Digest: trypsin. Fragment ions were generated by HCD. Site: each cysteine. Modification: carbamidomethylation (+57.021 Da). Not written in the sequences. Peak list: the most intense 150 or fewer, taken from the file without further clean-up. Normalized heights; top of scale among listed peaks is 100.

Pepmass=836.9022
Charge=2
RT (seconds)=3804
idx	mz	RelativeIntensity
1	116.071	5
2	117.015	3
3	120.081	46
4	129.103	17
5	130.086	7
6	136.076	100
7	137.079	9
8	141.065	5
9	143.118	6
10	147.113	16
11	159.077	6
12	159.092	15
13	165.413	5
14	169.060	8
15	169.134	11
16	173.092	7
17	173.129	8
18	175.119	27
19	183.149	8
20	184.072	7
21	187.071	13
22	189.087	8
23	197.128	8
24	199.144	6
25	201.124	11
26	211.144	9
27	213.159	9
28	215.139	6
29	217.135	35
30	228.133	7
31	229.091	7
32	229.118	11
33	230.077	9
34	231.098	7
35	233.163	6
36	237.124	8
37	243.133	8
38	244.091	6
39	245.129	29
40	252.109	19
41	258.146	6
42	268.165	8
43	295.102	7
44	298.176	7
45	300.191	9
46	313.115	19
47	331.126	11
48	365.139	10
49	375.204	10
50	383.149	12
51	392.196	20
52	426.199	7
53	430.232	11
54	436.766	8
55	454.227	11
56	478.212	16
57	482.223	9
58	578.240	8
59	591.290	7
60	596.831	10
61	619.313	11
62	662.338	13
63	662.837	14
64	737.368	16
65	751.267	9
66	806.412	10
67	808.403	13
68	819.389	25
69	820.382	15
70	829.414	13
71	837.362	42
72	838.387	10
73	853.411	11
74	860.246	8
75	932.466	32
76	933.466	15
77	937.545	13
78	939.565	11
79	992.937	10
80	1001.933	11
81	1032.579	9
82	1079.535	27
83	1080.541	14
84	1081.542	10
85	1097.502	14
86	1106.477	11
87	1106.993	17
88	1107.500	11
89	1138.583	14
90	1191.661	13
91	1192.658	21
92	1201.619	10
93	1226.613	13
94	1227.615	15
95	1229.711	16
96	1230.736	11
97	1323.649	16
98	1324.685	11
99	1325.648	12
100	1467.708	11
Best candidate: EGYPFFINNLDTDK, probability 99%
Modifications: none
Molecular formula: C77H109N17O25
Error: +7.0 ppm
Intensity explained: 35%
Backbone bonds with an ion: 9 of 13
Observed mass: 1671.790 Da
Fragment ions:
147.11  y1
478.21  y4
591.29  y5
819.39  y7
932.47  y8
1079.54  y9
1226.61  y10
1323.65  y11
662.34  y11^2+
187.07  b2
129.10  y1-H2O
130.09  y1-NH3
169.06  b2-H2O
159.08  a2
375.20  internal-FIN
392.20  internal-PFF
120.08  Imm-F
136.08  Imm-Y
137.08  Imm-Y M+1
662.84  y11^2+ M+1
933.47  y8 M+1
1080.54  y9 M+1
1081.54  y9 M+2
1227.62  y10 M+1